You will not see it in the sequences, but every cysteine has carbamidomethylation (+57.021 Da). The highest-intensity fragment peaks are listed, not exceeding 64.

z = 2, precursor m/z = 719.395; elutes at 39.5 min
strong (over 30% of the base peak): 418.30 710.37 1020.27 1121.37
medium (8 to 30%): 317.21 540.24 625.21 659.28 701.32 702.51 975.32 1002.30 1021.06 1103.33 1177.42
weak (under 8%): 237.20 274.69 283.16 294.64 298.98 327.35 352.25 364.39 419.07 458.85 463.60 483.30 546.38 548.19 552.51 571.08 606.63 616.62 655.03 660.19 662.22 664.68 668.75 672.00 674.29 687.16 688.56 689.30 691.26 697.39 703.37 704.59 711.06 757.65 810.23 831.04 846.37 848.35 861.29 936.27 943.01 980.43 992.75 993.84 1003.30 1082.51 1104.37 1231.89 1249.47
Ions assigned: {"298.98": "b3-H2O", "317.21": "b3", "418.30": "b4", "625.21": "y11^2", "668.75": "y12^2", "697.39": "b7-H2O", "710.37": "prec-H2O^2", "846.37": "b8", "975.32": "b9-H2O", "1002.30": "y9-H2O", "1020.27": "y9", "1103.33": "y10-H2O", "1121.37": "y10", "1177.42": "b11", "1249.47": "y11"}
Peptide call: TSKTPLSMFLANK (prob. 99%)
Mods: none; Molecular formula: C64H108N16O19S; Intensity explained: 62%; Bond coverage: 6 of 12; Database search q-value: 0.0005; Neutral mass: 1436.775 Da; Residues whose order the peaks leave open: P5-M8, F9-A11, N12-K13

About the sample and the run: The sample comes from Trichococcus patagoniensis. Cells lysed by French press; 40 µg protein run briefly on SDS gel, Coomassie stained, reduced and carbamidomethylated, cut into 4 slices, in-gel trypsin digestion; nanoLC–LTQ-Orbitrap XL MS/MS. Conditions of this sample: strain: DSM 18806T; material: cells; treatment: growth at 30 °C; extract: French press lysate, in-gel tryptic digest; fraction: gel slice c. Proteolytic enzyme: trypsin. Fragmentation used: CID. MS2 resolution: low (0.5 m/z tolerance).